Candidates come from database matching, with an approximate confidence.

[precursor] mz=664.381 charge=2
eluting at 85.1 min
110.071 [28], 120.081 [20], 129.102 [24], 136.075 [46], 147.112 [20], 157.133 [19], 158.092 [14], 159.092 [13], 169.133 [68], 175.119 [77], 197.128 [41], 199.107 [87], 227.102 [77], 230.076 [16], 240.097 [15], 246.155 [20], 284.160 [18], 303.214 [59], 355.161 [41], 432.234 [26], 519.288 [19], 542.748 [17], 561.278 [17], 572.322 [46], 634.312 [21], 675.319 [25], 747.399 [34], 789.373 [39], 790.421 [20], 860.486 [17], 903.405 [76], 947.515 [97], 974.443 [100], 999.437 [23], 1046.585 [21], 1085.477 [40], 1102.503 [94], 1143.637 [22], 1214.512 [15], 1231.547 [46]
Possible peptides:
- LAPVSLLDTDKR (0.99)
Mods: none; Matched intensity: 31%; Bonds covered: 9 of 11; Protein: Protein AATF (Aatf, Q9JKX4); Protein's organism: Mus musculus; Precursor neutral mass: 1326.747 Da
Labelled peaks: [(157.133, "a2"), (158.092, "y1-NH3"), (175.119, "y1"), (284.160, "PVS internal"), (303.214, "y2"), (519.288, "y4"), (572.322, "y10++"), (634.312, "y5"), (747.399, "y6"), (860.486, "y7"), (947.515, "y8"), (1046.585, "y9"), (1143.637, "y10")]

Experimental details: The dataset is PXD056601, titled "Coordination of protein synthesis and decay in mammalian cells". Sample organism: Mus musculus. Peptides were produced with trypsin as the protease. The instrument was Orbitrap Exploris 480, and the fragmentation method was HCD.